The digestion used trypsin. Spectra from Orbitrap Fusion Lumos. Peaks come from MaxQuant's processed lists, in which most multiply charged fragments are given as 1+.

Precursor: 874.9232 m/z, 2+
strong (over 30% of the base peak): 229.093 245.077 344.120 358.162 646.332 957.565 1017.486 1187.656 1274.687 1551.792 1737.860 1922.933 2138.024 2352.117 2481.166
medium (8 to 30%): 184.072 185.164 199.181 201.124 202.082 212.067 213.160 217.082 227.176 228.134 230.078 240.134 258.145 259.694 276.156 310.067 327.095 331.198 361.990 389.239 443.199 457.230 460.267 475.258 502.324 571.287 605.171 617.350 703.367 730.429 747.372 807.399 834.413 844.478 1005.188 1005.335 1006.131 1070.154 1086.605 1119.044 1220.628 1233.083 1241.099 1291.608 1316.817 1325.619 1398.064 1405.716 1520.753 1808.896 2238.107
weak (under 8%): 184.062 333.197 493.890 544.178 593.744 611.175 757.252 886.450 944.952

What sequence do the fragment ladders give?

Since the precursor at m/z 874.9232 has charge 2+, its neutral mass is 1747.832 Da.

y ladder from the C-terminus, baseline water + proton = 19.018:
y2 276.156: +257.138 = a gap, perhaps E + K, or R + T
y3 389.239: +113.083 = L/I
y4 502.324: +113.085 = L/I
y5 617.350: +115.026 = D
y6 730.429: +113.079 = L/I
y7 844.478: +114.049 = N
y8 957.565: +113.087 = L/I
y9 1086.605: +129.040 = E
y10 1187.656: +101.051 = T
y11 1274.687: +87.031 = S
y12 1405.716: +131.029 = M
y13 1520.753: +115.037 = D
The whole peptide (MH+) lies 228.09 above the last y ion, matching a gap, perhaps M + P, or N + N

b ladder from the N-terminus, baseline proton = 1.007:
b2 229.093: +228.086 = a gap, perhaps M + P, or N + N
b3 344.120: +115.027 = D

Partial sequence: [228.086]DMSTELNLDLL[257.138]. Mass does not tell L from I, so L stands for either.

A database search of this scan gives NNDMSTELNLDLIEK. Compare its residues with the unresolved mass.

Gap 228.086 -> NN (228.086)
Gap 257.138 -> EK (257.138)
Peptide mass: 1747.830 Da (calculated).

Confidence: very strong
Fragment matches:
| m/z | ion |
|---|---|
| 276.156 | y2 |
| 389.239 | y3 |
| 502.324 | y4 |
| 617.350 | y5 |
| 730.429 | y6 |
| 844.478 | y7 |
| 957.565 | y8 |
| 1086.605 | y9 |
| 1187.656 | y10 |
| 1274.687 | y11 |
| 1405.716 | y12 |
| 703.367 | y12^2 |
| 1520.753 | y13 |
| 229.093 | b2 |
| 344.120 | b3 |
| 258.145 | y2-18 |
| 212.067 | b2-17 |
| 327.095 | b3-17 |
| 544.178 | b5-18 |